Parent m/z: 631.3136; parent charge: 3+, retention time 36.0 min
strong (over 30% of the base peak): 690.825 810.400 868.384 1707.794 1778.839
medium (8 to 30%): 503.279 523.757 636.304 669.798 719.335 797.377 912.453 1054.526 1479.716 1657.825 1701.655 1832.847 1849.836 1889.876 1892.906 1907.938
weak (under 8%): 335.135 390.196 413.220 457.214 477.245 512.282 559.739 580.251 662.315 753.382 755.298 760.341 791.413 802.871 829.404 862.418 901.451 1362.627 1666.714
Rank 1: unassigned
Precursor neutral mass: 1890.919 Da

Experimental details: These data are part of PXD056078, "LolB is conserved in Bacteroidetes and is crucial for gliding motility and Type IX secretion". Sample species: Flavobacterium johnsoniae. The digesting enzyme was trypsin. The instrument in this experiment was timsTOF Pro.